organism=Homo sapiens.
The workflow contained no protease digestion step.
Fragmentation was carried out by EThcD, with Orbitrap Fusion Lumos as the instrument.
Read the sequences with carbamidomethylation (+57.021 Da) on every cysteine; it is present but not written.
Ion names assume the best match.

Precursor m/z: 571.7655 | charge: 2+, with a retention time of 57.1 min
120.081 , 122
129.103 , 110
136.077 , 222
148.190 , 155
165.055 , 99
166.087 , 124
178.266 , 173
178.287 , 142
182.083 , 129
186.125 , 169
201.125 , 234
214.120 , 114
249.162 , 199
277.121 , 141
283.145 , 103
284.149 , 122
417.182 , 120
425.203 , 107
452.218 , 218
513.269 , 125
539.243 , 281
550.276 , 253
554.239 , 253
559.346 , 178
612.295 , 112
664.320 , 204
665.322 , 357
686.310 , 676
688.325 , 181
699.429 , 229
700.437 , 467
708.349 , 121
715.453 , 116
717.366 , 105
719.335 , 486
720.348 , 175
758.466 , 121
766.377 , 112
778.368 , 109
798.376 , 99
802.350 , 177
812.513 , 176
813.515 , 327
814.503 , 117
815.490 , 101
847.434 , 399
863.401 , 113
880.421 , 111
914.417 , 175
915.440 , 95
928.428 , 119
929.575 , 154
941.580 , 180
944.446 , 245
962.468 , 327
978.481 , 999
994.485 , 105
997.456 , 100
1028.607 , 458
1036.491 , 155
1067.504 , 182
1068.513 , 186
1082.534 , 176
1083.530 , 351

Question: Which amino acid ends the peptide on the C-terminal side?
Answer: Y, tyrosine.

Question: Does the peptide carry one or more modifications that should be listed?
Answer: Nope.

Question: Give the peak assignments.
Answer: 182.083 = y(1) +Y | 914.417 = y(7) | 425.203 = z(3) +KMY | 539.243 = z(4) +N | 686.310 = z(5) +F | 997.456 = z(8) +VPD | 719.335 = c(6) | 847.434 = c(7) +K | 978.481 = c(8) +M | 802.350 = z(6)+H | 201.125 = a(2) | 120.081 = imm. F | 136.077 = imm. Y

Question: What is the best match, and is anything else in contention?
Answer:
#1 EVPDFNKMY - highly likely

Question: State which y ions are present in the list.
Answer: y1 and y7.

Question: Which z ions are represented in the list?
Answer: z3, z4, z5 and z8.